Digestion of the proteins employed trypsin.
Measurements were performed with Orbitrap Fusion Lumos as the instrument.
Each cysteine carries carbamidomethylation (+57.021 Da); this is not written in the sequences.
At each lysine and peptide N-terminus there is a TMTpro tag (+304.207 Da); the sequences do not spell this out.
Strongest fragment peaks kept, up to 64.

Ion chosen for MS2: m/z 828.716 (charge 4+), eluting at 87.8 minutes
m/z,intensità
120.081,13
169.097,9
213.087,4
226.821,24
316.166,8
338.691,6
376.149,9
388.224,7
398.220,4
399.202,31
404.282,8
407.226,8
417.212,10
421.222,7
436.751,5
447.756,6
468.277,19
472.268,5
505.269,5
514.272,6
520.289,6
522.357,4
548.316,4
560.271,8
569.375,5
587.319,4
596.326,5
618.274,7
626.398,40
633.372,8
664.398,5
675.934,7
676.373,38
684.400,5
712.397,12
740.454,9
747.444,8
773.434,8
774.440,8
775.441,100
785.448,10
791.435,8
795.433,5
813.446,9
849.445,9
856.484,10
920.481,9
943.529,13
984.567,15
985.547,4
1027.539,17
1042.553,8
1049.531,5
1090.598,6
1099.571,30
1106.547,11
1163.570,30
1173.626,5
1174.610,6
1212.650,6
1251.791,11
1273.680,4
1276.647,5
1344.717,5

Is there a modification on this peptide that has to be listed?
No.

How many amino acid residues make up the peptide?
Peptide length = 21 residues.

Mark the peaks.
626.398 is y6++, 468.277 is b1+, 1027.539 is b6+, 984.567 is y12++, 120.081 is Imm-F, 712.397 is b3+, 1251.791 is y6+, 785.448 is a4+, 376.149 is internal PDY, 740.454 is y8++, 813.446 is b4+, 560.271 is internal PFTVD, 618.274 is internal PDYIE, 675.934 is y7++, 1174.610 is b7+, 795.433 is b4-H2O+, 1344.717 is b9+, 684.400 is a3+, 505.269 is internal YIEV, 522.357 is y2+, 1273.680 is b8+

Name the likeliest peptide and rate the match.
YPFTVDFVAPDYIEVPKAEAK - high

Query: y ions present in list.
y2, y6, y7, y8 and y12.

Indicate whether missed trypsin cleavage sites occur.
Missed sites: 1, after K17.

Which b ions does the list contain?
b1, b3, b4, b6, b7, b8 and b9.

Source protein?
S1/P1 Nuclease (Bd0441, Q6MQM4), residues 335 to 355.